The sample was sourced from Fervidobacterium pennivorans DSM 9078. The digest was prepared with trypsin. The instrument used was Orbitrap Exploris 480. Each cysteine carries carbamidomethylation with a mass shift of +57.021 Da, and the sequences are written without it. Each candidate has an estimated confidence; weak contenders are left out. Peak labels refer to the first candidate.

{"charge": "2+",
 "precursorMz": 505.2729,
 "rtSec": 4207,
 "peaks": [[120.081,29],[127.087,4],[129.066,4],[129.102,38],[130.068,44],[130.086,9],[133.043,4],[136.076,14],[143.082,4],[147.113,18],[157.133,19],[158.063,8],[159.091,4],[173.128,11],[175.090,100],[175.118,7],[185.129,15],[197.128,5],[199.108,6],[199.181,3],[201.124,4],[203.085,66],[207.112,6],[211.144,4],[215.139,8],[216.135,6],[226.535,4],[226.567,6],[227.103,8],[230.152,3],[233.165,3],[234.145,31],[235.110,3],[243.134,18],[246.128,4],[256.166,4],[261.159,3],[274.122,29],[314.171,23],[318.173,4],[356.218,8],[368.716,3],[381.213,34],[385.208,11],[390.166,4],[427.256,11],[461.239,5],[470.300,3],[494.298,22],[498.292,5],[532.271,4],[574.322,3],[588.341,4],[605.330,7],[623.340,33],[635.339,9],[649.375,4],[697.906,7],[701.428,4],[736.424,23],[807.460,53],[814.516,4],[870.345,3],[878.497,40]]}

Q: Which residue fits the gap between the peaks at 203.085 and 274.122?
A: The gap amounts to 71.037; the matching residue is alanine (A) at residue mass 71.037.

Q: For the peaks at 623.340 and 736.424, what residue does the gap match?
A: For a gap of 113.084, the match is leucine or isoleucine (L/I), with residue mass 113.084.

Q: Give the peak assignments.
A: F immonium at 120.08 | y1-H2O at 129.10 | y1-NH3 at 130.09 | int. AA at 143.08 | y1 at 147.11 | int. AI-CO at 157.13 | a2 at 175.09 | int. AI at 185.13 | b2 at 203.09 | int. FS-CO at 207.11 | int. IE-CO at 215.14 | y2-H2O at 216.14 | int. LF-CO at 233.17 | y2 at 234.15 | int. FS at 235.11 | int. IE at 243.13 | a3 at 246.13 | int. AAI at 256.17 | int. LF at 261.16 | b3 at 274.12 | int. AIE at 314.17 | int. IEL at 356.22 | y6++ at 368.72 | y3 at 381.21 | int. AAIE at 385.21 | int. AIEL at 427.26 | y4 at 494.30 | y5-H2O at 605.33 | y5 at 623.34 | y6 at 736.42 | y7 at 807.46 | y8 at 878.50

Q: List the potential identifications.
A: {"MAAIELFSK": "99%"}

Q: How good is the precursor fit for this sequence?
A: The m/z calculates to 505.2730, so the error is -0.2 ppm.